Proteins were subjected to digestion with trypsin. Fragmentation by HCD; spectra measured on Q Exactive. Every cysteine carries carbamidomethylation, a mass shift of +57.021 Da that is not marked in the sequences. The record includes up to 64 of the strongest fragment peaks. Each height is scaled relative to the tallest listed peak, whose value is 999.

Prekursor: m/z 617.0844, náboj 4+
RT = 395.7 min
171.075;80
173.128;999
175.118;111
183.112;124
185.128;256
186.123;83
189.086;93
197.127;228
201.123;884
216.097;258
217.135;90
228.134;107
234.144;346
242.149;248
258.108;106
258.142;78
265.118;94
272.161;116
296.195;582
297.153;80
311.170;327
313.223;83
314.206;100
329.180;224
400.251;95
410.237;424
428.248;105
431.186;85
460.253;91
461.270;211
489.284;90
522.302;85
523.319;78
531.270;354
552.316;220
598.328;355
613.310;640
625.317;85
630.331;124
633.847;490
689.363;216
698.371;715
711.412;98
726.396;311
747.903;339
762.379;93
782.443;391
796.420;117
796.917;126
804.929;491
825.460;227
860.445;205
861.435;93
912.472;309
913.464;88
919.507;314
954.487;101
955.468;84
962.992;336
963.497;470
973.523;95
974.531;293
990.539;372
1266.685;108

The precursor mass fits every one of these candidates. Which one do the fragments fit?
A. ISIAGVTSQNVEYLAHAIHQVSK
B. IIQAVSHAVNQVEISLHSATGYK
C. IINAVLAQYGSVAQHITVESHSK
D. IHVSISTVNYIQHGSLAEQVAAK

ISIAGVTSQNVEYLAHAIHQVSK, option A.

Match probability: 99%
Labelled peaks: [(171.075, "int(TS-H2O)"), (173.128, "a2"), (183.112, "b2-H2O"), (185.128, "int(IA)"), (189.086, "int(TS)"), (201.123, "b2"), (216.097, "int(SQ)"), (228.134, "int(QV)"), (234.144, "y2"), (242.149, "int(IAG)"), (258.142, "int(GVT)"), (272.161, "int(SIA)"), (296.195, "b3-H2O"), (314.206, "b3"), (329.180, "int(SIAG)"), (431.186, "int(TSQN)"), (460.253, "y8(2+)"), (461.270, "y4"), (523.319, "b6-H2O"), (552.316, "y10(2+)"), (598.328, "y5"), (633.847, "y11(2+)"), (689.363, "y12-H2O(2+)"), (698.371, "y12(2+)"), (711.412, "y6"), (747.903, "y13(2+)"), (782.443, "y7"), (796.420, "y14-NH3(2+)"), (796.917, "y14-NH3(2+) isotope"), (804.929, "y14(2+)"), (860.445, "y15-NH3(2+)"), (912.472, "y16(2+)"), (919.507, "y8"), (954.487, "b10-NH3"), (962.992, "y17(2+)"), (963.497, "y17(2+) isotope"), (973.523, "y9-NH3"), (990.539, "y9"), (1266.685, "y11")]